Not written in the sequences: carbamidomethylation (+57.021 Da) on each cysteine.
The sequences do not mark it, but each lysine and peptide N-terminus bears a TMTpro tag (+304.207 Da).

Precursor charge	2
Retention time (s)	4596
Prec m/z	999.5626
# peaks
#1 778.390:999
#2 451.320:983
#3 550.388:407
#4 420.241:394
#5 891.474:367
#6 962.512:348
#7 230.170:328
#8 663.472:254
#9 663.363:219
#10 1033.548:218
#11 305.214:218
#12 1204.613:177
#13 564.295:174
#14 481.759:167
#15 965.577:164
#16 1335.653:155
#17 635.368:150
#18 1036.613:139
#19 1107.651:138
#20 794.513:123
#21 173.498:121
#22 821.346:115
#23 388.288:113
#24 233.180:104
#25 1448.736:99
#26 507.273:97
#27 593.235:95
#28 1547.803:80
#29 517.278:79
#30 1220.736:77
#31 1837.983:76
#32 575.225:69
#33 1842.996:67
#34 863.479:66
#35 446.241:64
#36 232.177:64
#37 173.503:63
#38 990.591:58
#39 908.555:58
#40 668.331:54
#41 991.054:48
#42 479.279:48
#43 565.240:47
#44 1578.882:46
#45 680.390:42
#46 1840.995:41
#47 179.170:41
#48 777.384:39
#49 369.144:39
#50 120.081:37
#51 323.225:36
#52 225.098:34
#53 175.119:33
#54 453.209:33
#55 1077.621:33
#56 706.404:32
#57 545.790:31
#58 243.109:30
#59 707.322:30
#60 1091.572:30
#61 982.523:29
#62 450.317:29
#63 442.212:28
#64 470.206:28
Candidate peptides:
* DSGVDIAAGNMLVK, probability 0.99
Modified residues: only the fixed ones | Intensity explained: 73% | Bond coverage: 13 of 13 | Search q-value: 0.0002 | From protein: Trifunctional purine biosynthetic protein adenosine-3 (Gart, A6JLG8) | Position in protein: 439-452 | Taxon: Rattus norvegicus | Order not shown by the fragments: none
Fragment assignments: int. AGN at 243.11, intact tag at 305.21, b1 at 420.24, y1 at 451.32, a2 at 479.28, b2 at 507.27, y2 at 550.39, b3 at 564.30, a4 at 635.37, b4 at 663.36, y3 at 663.47, b5 at 778.39, y4 at 794.51, a6 at 863.48, b6 at 891.47, y5 at 908.56, b7 at 962.51, y6 at 965.58, precursor-NH3 2+ at 991.05, b8 at 1033.55, y7 at 1036.61, y8 at 1107.65, b10 at 1204.61, y9 at 1220.74, b11 at 1335.65, b12 at 1448.74, b13 at 1547.80, y13 at 1578.88

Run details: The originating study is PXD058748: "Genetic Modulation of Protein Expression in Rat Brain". Material from Rattus norvegicus was analysed. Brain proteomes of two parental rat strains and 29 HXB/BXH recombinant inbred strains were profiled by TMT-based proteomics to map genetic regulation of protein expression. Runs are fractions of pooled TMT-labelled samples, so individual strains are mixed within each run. Conditions of this sample: material: whole brain. Digested with trypsin. MS instrument: Orbitrap Fusion | fragmentation: HCD.